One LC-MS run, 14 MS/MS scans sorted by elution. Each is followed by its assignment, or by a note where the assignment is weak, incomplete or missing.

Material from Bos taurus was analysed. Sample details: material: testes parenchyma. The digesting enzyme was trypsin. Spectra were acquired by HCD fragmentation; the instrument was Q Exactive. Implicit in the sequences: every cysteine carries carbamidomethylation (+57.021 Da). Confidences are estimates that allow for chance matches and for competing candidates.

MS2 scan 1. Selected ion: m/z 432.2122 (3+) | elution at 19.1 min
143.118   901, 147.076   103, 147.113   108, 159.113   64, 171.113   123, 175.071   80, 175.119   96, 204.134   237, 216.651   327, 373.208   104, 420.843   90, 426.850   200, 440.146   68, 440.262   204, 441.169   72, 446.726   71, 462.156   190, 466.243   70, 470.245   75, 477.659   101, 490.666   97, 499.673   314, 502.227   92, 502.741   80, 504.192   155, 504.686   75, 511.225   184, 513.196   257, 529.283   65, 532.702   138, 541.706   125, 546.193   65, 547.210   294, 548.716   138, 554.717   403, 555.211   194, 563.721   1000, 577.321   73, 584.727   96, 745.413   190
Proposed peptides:
* SSVEM(ox)PAHPAPR 90%
Error: +0.9 ppm
Identified fragments: 147.08 = a2, 175.07 = b2, 175.12 = y1, 373.21 = y7++, 440.26 = y4, 446.73 = y8++, 577.32 = y5, 745.41 = y7

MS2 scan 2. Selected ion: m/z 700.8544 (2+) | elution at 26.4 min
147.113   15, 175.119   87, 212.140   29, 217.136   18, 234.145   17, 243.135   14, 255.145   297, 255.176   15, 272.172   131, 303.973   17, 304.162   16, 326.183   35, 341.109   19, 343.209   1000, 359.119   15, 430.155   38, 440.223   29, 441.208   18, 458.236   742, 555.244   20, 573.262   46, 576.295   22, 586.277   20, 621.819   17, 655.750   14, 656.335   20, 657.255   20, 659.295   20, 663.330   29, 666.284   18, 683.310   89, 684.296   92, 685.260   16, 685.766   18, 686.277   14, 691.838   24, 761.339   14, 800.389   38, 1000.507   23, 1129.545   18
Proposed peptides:
* ASIESLHSGPSTSK 90%
Error: -0.1 ppm
Identified fragments: 147.11 = y1, 234.15 = y2, 576.30 = y6, 621.82 = y12++, 656.34 = y13-H2O++, 663.33 = y7, 800.39 = y8, 1000.51 = y10, 1129.55 = y11

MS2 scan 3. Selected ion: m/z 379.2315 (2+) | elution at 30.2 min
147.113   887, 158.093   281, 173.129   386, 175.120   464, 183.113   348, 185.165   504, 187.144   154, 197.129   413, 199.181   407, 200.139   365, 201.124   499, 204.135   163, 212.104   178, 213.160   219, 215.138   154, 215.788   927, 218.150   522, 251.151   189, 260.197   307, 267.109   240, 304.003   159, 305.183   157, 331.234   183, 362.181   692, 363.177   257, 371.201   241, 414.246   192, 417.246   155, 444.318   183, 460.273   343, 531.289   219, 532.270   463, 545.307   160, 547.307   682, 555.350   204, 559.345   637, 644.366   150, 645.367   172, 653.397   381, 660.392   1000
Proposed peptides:
* NAQLALK 90%
Error: -1.2 ppm
Identified fragments: 147.11 = y1, 158.09 = a2, 260.20 = y2, 331.23 = y3, 444.32 = y4, 555.35 = y5-NH3

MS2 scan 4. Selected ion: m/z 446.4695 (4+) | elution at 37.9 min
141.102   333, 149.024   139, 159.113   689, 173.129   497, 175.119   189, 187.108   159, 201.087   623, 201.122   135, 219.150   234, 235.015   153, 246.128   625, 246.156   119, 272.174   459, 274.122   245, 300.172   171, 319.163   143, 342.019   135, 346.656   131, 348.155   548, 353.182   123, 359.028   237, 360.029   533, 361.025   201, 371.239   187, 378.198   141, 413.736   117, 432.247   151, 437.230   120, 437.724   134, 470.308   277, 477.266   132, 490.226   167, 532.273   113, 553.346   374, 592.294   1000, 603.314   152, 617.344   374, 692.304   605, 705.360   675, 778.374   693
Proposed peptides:
* CEELRGLHGQLDEAR 90%
Error: +0.6 ppm
Identified fragments: 175.12 = y1, 246.16 = y2, 490.23 = y4, 603.31 = y5

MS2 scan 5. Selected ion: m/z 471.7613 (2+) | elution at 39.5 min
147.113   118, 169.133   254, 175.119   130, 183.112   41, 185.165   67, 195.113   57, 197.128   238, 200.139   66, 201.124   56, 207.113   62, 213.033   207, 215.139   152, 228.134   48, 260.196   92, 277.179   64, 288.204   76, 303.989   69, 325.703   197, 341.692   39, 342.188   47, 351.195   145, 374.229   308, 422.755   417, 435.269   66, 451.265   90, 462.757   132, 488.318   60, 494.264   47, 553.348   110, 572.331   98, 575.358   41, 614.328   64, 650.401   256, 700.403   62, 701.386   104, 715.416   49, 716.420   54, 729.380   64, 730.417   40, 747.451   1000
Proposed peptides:
* ELQHFLR 90%
Error: -0.3 ppm
Identified fragments: 175.12 = y1, 215.14 = a2, 288.20 = y2, 342.19 = y5-NH3++, 435.27 = y3, 462.76 = prec-H2O++, 572.33 = y4

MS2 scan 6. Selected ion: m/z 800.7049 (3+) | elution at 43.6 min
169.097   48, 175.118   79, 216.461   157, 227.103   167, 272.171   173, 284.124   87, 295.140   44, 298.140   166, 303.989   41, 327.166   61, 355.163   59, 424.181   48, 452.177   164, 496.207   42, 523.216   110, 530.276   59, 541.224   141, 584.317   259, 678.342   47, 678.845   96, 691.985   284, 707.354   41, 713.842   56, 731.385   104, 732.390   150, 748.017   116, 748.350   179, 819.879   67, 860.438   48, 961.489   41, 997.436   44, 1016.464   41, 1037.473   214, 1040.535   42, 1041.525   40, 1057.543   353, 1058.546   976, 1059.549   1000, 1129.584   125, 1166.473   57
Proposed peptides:
* ASPAPGSGHPDGPGTHLEMNSLDR 60%
Identified fragments: 175.12 = y1, 327.17 = b4, 424.18 = y7-NH3++, 713.84 = y13++, 748.02 = y22+++, 748.35 = y22+++ isotope, 819.88 = y15++, 1037.47 = y20++

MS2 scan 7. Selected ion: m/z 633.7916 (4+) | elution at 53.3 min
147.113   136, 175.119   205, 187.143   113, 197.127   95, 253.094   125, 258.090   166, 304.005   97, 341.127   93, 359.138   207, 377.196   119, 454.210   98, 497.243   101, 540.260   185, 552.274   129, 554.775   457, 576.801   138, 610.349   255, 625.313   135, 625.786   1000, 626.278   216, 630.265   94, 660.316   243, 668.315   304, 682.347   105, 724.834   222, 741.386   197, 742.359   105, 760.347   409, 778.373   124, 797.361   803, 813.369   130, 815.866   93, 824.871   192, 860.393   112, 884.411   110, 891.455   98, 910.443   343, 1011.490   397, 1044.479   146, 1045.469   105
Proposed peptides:
* CSHFPLAAEAETDSERQEEAVR 90%
Error: +1.0 ppm
Identified fragments: 175.12 = y1, 552.27 = y9++, 660.32 = y11++, 724.83 = y12++, 760.35 = y13++, 813.37 = b7, 815.87 = y14-H2O++, 824.87 = y14++, 860.39 = y15++, 884.41 = b8

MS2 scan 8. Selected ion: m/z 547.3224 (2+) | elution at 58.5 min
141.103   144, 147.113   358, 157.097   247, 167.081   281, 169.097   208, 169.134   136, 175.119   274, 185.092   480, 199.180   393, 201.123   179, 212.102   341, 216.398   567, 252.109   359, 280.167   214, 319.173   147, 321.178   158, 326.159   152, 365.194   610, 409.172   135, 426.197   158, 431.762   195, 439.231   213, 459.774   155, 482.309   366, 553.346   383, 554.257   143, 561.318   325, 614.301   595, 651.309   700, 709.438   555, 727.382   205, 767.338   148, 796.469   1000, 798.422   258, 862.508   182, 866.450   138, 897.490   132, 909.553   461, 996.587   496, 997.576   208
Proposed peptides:
* PSLSGVAPLPR 90%
Error: +1.0 ppm
Identified fragments: 157.10 = a2, 167.08 = b2-H2O, 175.12 = y1, 185.09 = b2, 280.17 = b3-H2O, 482.31 = y4, 553.35 = y5, 709.44 = y7, 796.47 = y8, 909.55 = y9, 996.59 = y10
Probably mixed in: NHLPVPNVDPDTYR/3 at m/z 546.28, with 252.11 = b2, 365.19 = b3, 439.23 = y3, 554.26 = y4, 561.32 = b5, 651.31 = y5

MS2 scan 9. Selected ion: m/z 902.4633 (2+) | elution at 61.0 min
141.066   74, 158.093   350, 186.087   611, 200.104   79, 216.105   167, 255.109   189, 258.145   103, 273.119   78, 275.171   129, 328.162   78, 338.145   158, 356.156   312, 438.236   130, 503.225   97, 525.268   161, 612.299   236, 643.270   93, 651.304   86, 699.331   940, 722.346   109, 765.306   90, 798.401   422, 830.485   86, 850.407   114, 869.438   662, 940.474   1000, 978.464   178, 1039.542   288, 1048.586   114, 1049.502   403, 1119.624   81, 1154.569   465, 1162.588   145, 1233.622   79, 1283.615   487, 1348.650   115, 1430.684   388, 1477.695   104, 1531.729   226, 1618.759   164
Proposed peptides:
* IAEENGAAFAGGTNLIQK 60%
Identified fragments: 258.15 = y2-NH3, 275.17 = y2, 830.49 = y8, 1048.59 = y10, 1119.62 = y11
Probably mixed in: NASTFEDVAAVSSSYQK/2 at m/z 902.42, with 186.09 = b2, 273.12 = b3, 438.24 = y3, 525.27 = y4, 612.30 = y5, 699.33 = y6, 765.31 = b7, 798.40 = y7, 869.44 = y8, 940.47 = y9, 1039.54 = y10, 1154.57 = y11, 1283.62 = y12, 1430.68 = y13, 1531.73 = y14, 1618.76 = y15

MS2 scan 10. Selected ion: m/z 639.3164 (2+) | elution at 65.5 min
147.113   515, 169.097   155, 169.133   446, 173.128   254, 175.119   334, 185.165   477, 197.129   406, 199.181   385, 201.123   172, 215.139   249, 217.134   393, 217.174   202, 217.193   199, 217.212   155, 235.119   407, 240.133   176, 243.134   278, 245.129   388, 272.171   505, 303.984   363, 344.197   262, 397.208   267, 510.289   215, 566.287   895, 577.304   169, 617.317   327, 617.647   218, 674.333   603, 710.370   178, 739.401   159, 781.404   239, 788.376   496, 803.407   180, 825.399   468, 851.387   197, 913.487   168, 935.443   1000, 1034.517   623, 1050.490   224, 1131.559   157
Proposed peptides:
* (pyro)-QVLEGEEISYK 90%
Error: -0.4 ppm
Identified fragments: 147.11 = y1, 397.21 = y3, 510.29 = y4, 825.40 = y7, 1050.49 = y9-NH3
Probably mixed in: FPVFNPATEEK/2 at m/z 639.82, with 245.13 = b2, 344.20 = b3, 674.33 = y6, 788.38 = y7, 935.44 = y8, 1034.52 = y9

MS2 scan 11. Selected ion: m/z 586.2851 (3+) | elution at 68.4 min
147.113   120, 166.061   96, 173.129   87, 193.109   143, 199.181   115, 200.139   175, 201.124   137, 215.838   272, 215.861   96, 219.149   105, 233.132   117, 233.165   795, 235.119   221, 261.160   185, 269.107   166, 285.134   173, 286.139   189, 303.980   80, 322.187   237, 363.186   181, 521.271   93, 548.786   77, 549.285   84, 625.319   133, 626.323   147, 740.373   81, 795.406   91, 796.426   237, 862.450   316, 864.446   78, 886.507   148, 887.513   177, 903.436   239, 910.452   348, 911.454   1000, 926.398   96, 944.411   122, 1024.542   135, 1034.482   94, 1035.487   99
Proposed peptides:
* M(ox)LDGLDPHPMLPNYK 90%
Error: +0.6 ppm
Identified fragments: 147.11 = y1, 233.13 = a2, 521.27 = y4, 548.79 = y9++, 549.29 = y9++ isotope, 862.45 = y7

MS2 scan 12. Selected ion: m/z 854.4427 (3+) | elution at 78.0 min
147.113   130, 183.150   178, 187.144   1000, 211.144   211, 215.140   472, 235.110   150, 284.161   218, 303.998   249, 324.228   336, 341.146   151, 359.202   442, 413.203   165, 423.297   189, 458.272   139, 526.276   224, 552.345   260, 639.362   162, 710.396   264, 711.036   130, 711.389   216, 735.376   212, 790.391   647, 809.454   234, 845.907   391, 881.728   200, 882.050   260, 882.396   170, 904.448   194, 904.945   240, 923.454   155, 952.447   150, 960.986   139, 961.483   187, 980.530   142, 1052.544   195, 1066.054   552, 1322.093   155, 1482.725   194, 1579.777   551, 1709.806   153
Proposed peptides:
* TLSEPLLVEPTDDVNEVAINHGAK 99%
Error: +1.6 ppm
Identified fragments: 147.11 = y1, 183.15 = PL-CO internal, 187.14 = a2, 211.14 = PL internal, 215.14 = b2, 284.16 = b3-H2O, 324.23 = PLL internal, 413.20 = b4-H2O, 423.30 = PLLV internal, 526.28 = y5, 639.36 = y6, 710.40 = y7, 790.39 = y15++, 845.91 = y16-H2O++, 904.45 = y17++, 904.95 = y17++ isotope, 960.99 = y18++, 961.48 = y18++ isotope, 1052.54 = y10, 1066.05 = y20++, 1482.73 = y14, 1579.78 = y15

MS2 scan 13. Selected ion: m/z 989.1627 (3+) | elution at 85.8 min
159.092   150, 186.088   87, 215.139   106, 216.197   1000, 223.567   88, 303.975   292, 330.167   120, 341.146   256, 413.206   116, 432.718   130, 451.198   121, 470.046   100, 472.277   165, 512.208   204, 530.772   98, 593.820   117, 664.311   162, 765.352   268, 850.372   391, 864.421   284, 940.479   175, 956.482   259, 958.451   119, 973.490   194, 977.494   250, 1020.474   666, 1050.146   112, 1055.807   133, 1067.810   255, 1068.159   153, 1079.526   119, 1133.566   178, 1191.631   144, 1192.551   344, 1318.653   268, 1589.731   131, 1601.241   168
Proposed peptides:
* SHGTEPGVVLTLGQGDVGQLGLGENVM(ox)ER 90%
Error: +1.7 ppm
Identified fragments: 186.09 = GQ internal, 215.14 = LT internal, 432.72 = b9++, 451.20 = y3, 512.21 = b5, 530.77 = b11-H2O++, 664.31 = y5, 765.35 = b8, 850.37 = y7, 864.42 = b9, 956.48 = y9-CH4SO, 973.49 = b20++, 977.49 = b10, 1020.47 = y9, 1133.57 = y10, 1191.63 = b12, 1318.65 = y12, 1589.73 = y15

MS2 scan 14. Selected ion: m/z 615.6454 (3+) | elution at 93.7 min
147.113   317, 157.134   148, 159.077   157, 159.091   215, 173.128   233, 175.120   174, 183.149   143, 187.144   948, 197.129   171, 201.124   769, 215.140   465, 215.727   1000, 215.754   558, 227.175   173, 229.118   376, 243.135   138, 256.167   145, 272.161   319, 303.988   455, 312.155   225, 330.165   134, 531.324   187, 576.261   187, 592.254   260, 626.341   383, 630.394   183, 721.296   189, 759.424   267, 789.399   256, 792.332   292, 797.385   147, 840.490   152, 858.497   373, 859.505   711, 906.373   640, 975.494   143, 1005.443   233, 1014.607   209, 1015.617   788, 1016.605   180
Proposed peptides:
* DLTVILNAVNAECQER 99%
Error: +2.5 ppm
Identified fragments: 175.12 = y1, 201.12 = a2, 229.12 = b2, 312.16 = b3-H2O, 330.17 = b3, 592.25 = y4, 721.30 = y5, 792.33 = y6, 840.49 = b8, 906.37 = y7, 1005.44 = y8